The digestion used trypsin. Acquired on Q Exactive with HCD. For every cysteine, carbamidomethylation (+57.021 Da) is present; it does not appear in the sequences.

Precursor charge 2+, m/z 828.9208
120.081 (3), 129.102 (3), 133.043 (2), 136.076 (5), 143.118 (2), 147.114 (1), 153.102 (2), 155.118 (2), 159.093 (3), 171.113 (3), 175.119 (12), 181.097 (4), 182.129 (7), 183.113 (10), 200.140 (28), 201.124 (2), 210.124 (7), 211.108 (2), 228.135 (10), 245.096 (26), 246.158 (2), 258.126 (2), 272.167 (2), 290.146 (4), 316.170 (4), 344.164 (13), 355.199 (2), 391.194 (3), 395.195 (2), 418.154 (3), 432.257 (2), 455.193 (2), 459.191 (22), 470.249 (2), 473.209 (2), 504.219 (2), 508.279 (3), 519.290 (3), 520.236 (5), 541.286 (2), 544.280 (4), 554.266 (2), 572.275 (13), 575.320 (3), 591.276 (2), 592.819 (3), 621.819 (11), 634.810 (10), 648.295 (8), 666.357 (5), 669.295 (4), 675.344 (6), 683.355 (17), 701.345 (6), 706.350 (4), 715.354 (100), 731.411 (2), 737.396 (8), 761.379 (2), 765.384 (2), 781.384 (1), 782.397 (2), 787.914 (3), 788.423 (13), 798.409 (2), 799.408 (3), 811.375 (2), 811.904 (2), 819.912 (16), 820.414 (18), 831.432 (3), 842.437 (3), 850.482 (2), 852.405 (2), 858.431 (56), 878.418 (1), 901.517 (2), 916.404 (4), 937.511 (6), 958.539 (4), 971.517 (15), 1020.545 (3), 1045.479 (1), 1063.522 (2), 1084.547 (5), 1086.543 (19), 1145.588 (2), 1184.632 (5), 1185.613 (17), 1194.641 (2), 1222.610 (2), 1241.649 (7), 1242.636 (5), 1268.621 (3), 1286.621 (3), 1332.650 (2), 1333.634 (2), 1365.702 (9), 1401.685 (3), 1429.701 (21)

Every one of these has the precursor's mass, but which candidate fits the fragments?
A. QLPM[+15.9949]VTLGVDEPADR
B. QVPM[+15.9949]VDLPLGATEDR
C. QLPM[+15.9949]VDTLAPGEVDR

Answer: B, QVPM[+15.9949]VDLPLGATEDR. Matched b and y fragment ions: 2 for A, 15 for B and 3 for C.

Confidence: 99%
Fragment ions:
ion	m/z
y13²⁺	715.354
y8	858.431
a2	200.140
int(PM[+15.9949])	245.096
int(PM[+15.9949]VD)	459.191
y13	1429.701
y10	1086.543
p-H2O²⁺ 13C	820.414
y13-CH4SO²⁺	683.355
y11	1185.613
p-H2O²⁺	819.912
y9	971.517
int(PM[+15.9949]VDL)	572.275
int(VPM[+15.9949])	344.164
y1	175.119
b2	228.135
y13-CH4SO	1365.702
y6	648.295
b2-H2O	210.124
y4	520.236
y2	290.146
b6-NH3	669.295
y13-H2O²⁺	706.350
b7	799.408
int(LG)	171.113
y7	761.379
y12	1332.650
b4-NH3	455.193
b2-NH3	211.108
y5	591.276
int(LG-CO)	143.118
b5-NH3	554.266